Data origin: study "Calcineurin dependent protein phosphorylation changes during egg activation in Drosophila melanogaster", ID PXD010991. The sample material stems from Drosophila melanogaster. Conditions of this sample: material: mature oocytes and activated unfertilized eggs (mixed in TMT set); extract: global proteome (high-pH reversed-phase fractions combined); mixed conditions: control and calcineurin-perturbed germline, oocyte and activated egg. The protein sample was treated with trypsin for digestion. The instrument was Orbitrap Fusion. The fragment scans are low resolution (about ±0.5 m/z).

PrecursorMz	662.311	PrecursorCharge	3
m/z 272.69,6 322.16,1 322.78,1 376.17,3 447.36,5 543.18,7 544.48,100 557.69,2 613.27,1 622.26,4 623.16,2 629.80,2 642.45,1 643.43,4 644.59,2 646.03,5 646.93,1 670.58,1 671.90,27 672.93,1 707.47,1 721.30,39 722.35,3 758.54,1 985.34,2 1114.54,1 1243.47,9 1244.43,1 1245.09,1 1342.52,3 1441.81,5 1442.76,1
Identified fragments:
272.69	y3++
376.17	y1+
447.36	y2+
544.48	y3+
557.69	b7++
622.26	b8++
671.90	b9++
721.30	b10++
985.34	b6+
1243.47	b8+
1342.52	b9+
1441.81	b10+
1442.76	b10+ iso1
Top hit: [TMT6plex]-NDDS[Phospho]DEEEVVPAK[TMT6plex] (99%)
PTMs: a TMT 6/10/11-plex tag on the N-terminus, phosphorylation on S4 and a TMT 6/10/11-plex tag on K13
Molecular formula: C74[13C]8H132N17[15N]2O35P
Matched intensity: 84%
Bonds covered: 7 of 12
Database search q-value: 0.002
Order not fixed by the main ion series: N1-E6